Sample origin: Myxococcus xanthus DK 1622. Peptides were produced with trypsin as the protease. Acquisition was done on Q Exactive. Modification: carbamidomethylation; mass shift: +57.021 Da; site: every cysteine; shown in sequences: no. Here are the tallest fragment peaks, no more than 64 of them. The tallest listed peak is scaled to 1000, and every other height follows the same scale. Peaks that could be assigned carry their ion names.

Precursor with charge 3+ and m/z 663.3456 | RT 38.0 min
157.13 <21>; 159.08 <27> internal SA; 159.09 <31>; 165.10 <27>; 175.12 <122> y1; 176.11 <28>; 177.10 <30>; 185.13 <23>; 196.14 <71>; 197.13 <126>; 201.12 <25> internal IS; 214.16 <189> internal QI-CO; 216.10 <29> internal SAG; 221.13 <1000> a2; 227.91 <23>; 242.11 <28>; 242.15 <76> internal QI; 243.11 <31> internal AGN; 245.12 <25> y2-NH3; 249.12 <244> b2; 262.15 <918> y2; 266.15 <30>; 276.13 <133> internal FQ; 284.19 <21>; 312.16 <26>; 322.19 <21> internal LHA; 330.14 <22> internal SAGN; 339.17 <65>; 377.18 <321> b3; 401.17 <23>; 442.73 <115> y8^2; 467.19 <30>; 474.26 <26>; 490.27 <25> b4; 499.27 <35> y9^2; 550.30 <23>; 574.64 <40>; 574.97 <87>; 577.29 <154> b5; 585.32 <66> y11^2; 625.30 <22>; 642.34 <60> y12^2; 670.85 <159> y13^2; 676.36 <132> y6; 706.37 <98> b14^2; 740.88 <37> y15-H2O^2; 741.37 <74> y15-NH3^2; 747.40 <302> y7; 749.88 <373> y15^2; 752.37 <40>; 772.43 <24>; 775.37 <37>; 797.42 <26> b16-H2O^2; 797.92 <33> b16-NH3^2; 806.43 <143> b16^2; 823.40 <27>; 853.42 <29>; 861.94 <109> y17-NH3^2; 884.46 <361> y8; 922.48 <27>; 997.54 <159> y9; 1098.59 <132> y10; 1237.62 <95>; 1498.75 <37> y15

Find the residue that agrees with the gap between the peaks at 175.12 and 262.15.
Gap 87.03: serine (S), residue mass 87.03.

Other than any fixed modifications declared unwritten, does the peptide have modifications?
Negative.

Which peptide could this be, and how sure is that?
TFQISAGNATLHAVTVDSR (99%)

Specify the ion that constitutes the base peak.
m/z 221.13 is assigned as a2, that is, the first 2 residues (TF), charge 1+, minus CO.

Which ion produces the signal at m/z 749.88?
Identity of m/z 749.88: y15^2 - the last 15 residues (SAGNATLHAVTVDSR), charge 2+.

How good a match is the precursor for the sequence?
Calc. m/z 663.3447, error +1.3 ppm.

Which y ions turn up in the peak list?
y1, y2, y6, y7, y8, y9, y10, y11, y12, y13 and y15.